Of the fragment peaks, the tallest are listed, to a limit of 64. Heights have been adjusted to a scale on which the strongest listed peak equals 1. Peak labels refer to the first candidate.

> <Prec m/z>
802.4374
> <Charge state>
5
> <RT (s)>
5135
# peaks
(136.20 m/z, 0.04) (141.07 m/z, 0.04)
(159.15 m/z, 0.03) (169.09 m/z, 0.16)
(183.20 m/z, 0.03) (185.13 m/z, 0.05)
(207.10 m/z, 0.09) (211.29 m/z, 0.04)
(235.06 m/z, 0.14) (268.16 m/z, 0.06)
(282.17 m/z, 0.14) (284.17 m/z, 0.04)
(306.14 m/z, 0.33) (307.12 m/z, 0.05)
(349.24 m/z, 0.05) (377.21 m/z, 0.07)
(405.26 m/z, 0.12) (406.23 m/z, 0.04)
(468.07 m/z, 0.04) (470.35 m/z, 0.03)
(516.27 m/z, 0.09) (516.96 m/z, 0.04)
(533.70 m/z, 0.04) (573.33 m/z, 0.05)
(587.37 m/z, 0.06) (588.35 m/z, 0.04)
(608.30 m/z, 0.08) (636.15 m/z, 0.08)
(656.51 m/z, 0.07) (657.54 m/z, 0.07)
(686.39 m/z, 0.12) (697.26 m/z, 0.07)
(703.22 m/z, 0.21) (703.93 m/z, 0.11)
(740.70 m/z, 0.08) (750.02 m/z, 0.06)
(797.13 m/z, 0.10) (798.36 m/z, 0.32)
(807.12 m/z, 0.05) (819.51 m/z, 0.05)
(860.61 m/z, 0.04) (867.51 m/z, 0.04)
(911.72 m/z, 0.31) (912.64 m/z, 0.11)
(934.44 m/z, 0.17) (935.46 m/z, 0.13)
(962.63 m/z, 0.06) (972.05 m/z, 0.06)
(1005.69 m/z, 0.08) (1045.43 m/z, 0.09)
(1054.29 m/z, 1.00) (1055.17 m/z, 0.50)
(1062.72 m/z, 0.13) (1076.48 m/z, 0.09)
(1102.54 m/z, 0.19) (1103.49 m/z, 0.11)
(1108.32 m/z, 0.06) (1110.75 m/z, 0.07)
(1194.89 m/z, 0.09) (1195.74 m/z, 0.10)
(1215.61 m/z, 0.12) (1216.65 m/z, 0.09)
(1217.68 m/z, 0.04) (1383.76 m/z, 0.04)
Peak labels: 470.35 -> y4, 750.02 -> y13++, 911.72 -> y16++, 1005.69 -> y18++, 1054.29 -> y19++, 1110.75 -> y20++, 1194.89 -> y22++, 797.13 -> y22+++, 235.06 -> b2, 306.14 -> b3, 405.26 -> b4, 573.33 -> b6, 686.39 -> b7, 207.10 -> a2, 377.21 -> a4, 703.22 -> y19+++ or y6-NH3, 136.20 -> Y immonium, 406.23 -> b4 isotope
Candidate sequences:
* SFAVPAIPPPGPPLYDPALPSTPLLSQQALNHHIHSVK picked at isotope +1	0.85
Mods: none
Elemental formula: C187H288N48O50
Monoisotopic mass: 4006.1469 Da
Explained intensity: 41%

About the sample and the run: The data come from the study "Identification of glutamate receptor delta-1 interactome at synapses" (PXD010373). The sample was obtained from Mus musculus. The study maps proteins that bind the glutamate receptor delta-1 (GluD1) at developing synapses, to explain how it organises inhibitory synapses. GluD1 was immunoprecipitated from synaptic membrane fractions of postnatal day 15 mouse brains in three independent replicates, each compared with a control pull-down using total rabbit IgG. Conditions of this sample: strain: Swiss; material: brain synaptic membrane fraction; time: postnatal day 15; extract: immunoprecipitation, on-bead tryptic digest. The peptides come from proteins digested with trypsin. For these measurements the instrument was Orbitrap Fusion Lumos and fragmentation was done by HCD. The fragment scans are low resolution (about ±0.5 m/z).